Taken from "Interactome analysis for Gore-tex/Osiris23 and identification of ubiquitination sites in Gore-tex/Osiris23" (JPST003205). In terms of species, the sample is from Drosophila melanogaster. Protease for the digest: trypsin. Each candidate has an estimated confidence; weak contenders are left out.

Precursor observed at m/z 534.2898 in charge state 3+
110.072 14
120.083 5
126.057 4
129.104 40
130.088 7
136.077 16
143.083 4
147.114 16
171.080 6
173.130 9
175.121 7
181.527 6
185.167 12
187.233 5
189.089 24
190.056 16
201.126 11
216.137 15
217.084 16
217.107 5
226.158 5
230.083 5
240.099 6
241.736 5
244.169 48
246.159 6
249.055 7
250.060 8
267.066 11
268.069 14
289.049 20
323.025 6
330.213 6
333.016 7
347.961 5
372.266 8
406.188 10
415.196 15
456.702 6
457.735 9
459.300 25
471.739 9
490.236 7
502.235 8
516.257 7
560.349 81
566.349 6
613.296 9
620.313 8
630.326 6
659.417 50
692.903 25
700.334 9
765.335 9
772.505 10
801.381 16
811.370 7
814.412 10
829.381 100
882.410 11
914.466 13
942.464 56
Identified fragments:
147.11 y1 +K
244.17 y2 +P
372.27 y3 +K
459.30 y4 +S
560.35 y5 +T
659.42 y6 +V
330.21 y6++
772.51 y7 +I
692.90 y12++
217.08 b2 +SE
502.24 b4 +ER
700.33 b6 +PT
829.38 b7 +E
415.20 b7++
942.46 b8 +I
471.74 b8++
129.10 y1-H2O
130.09 y1-NH3
226.16 y2-H2O
811.37 b7-H2O
406.19 b7-H2O++
189.09 a2
801.38 a7
914.47 a8
173.13 internal-VT-CO
201.13 internal-VT
216.14 internal-SK
Top candidate: SEERPTEIVTSKPK
Estimated confidence: 0.99
Calculated monoisotopic mass: 1599.8468 Da; Matched intensity: 69%; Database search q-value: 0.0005; From protein: Protein slender lobes (sle, Q8INM3); Protein positions: 1153-1166; Species: Drosophila melanogaster; Precursor neutral mass: 1599.848 Da